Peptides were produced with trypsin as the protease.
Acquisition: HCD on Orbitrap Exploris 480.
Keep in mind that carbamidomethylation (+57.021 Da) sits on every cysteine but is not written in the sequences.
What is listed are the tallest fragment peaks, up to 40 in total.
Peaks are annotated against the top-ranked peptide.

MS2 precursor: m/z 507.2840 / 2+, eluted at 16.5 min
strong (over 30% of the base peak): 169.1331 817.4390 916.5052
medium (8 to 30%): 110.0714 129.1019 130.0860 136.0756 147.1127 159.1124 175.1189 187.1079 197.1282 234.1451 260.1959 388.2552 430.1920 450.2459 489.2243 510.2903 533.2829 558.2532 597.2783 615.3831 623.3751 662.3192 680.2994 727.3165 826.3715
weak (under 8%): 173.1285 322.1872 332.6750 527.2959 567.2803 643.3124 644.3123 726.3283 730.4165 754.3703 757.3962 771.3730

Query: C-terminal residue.
Lysine [K].

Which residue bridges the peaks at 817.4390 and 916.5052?
Spacing 99.0662 -> valine (V), residue mass 99.0684.

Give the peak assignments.
129.1019 -> y_1-H2O; 130.0860 -> y_1-NH3; 147.1127 -> y_1; 159.1124 -> internal VS-CO; 169.1331 -> a_2; 187.1079 -> internal VS; 197.1282 -> b_2; 260.1959 -> y_2; 388.2552 -> y_3; 430.1920 -> internal VSDQ; 450.2459 -> y_8-NH3^2; 615.3831 -> y_5; 730.4165 -> y_6; 754.3703 -> b_7; 817.4390 -> y_7; 916.5052 -> y_8

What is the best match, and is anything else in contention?
PVSDQVQIK
Estimated confidence: confident

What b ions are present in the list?
b2 and b7.

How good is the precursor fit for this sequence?
Calculation gives m/z 507.2849, hence an error of -1.8 ppm.